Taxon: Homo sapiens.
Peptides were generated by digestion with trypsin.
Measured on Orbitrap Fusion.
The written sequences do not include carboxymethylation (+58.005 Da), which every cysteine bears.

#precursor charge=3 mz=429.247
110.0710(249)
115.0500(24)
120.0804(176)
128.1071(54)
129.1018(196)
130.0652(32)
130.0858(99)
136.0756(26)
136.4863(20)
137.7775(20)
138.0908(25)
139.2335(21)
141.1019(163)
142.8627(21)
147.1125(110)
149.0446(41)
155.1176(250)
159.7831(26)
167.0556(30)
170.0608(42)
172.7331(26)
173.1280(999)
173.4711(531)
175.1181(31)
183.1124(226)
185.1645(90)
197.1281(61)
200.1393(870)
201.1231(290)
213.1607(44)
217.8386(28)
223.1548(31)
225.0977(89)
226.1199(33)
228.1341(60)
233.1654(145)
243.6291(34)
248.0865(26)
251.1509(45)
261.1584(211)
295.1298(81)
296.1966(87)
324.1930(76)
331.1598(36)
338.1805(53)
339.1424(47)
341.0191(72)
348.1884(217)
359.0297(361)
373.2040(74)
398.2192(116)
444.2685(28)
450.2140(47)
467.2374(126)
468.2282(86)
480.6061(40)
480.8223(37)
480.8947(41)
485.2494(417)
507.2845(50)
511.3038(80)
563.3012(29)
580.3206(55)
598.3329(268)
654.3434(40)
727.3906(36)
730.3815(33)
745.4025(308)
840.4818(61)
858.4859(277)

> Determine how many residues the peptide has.
A total of 11 residues.

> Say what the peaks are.
147.1125 = y1 +K; 261.1584 = y2 +N; 348.1884 = y3 +S; 485.2494 = y4 +H; 598.3329 = y5 +L; 745.4025 = y6 +F; 373.2040 = y6++; 858.4859 = y7 +L; 228.1341 = b2 +NI; 129.1018 = y1-H2O; 130.0858 = y1-NH3; 331.1598 = y3-NH3; 467.2374 = y4-H2O; 580.3206 = y5-H2O; 727.3906 = y6-H2O; 840.4818 = y7-H2O; 200.1393 = a2; 173.1280 = internal-TV-CO; 183.1124 = internal-TV-H2O; 185.1645 = internal-VL-CO; 201.1231 = internal-TV; 213.1607 = internal-VL; 223.1548 = internal-LH-CO; 225.0977 = internal-HS; 251.1509 = internal-LH; 338.1805 = internal-LHS; 339.1424 = internal-HSN; 398.2192 = internal-FLH; 511.3038 = internal-LFLH; 110.0710 = Imm-H; 120.0804 = Imm-F

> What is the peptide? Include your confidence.
  NITVLFLHSNK 99%